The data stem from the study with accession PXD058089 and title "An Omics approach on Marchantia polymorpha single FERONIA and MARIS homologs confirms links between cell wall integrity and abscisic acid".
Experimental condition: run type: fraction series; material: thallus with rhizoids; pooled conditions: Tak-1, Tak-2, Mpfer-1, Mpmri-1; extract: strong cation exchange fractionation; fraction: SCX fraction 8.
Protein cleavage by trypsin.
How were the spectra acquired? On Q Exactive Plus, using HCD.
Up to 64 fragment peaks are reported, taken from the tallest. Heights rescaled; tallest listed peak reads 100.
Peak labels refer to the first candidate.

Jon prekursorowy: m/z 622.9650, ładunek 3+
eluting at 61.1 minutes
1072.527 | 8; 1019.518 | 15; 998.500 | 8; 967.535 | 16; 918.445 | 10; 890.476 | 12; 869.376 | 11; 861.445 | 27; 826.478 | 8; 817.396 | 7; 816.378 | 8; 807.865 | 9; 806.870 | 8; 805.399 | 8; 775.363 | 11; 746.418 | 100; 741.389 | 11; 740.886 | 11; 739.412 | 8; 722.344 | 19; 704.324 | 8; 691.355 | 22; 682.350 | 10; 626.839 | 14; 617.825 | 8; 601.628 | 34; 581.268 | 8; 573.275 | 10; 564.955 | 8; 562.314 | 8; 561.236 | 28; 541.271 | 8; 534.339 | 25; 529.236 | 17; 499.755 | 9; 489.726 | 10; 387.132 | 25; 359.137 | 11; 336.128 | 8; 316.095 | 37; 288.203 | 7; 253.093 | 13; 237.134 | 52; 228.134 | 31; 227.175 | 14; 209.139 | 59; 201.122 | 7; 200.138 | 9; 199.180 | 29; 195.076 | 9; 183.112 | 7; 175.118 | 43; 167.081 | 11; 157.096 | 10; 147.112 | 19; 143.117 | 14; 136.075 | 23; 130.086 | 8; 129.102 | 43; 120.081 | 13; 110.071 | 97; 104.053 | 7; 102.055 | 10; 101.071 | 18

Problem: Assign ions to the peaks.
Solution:
101.071 → imm Q
102.055 → imm E
104.053 → imm M
110.071 → imm H
120.081 → imm F
175.118 → y1+
200.138 → internal VQ-CO
209.139 → a2+
228.134 → internal VQ
237.134 → b2+
253.093 → internal HD
288.203 → y2+
499.755 → y8++
534.339 → y4+
541.271 → y9-CH4SO++
561.236 → b9++
573.275 → y9++
601.628 → parent-CH4SO+++
722.344 → b6+
746.418 → y6+
806.870 → y13-H2O++
861.445 → y7+
869.376 → b7+
998.500 → y8+

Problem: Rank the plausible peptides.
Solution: HVQELDM(+15.99)HDPDFVLR
Confidence in the match: almost certain
Runners-up: nothing close

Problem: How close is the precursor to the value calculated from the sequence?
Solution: The calculated value is m/z 622.9650, and the resulting error is +0.1 ppm.